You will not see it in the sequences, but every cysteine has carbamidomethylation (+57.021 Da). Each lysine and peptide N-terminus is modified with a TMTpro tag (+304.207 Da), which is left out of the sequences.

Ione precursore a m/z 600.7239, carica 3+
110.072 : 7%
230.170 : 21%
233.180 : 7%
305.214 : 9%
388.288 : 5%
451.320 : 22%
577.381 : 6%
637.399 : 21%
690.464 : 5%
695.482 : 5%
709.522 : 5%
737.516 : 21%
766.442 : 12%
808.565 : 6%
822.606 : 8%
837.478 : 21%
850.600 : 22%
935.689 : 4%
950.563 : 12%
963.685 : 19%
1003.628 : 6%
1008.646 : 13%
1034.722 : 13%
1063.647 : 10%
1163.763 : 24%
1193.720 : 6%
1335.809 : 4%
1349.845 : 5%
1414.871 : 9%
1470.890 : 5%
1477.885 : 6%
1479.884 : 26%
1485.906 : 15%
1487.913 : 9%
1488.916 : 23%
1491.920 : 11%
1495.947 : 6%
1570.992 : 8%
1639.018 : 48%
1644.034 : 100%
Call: KLLAEWK, 0.50; KILAEWK, 0.50
Observed mass: 1799.150 Da
Ions assigned for the first candidate: b5 at 1163.763; y1 at 451.320; b2 at 850.600; y2 at 637.399; b1 at 737.516; y4 at 837.478; b3 at 963.685; b4 at 1034.722; y5 at 950.563; y3 at 766.442; y6 at 1063.647; intact tag at 305.214; a2 at 822.606; a1 at 709.522; b6 at 1349.845; a3 at 935.689

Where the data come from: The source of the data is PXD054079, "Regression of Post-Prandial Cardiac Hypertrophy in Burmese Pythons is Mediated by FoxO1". This sample is of Python bivittatus origin. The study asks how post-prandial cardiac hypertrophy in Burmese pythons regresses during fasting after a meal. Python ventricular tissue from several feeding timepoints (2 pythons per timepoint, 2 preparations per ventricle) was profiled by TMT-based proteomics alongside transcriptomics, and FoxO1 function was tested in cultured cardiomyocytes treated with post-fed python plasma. Sample conditions: material: heart ventricle tissue; mixed: pooled feeding timepoints (TMT multiplex). Proteolysis was carried out with trypsin. The measurements were made on Q Exactive HF-X. Processing: isotope clusters collapsed and converted to charge 1; other peaks left as measured.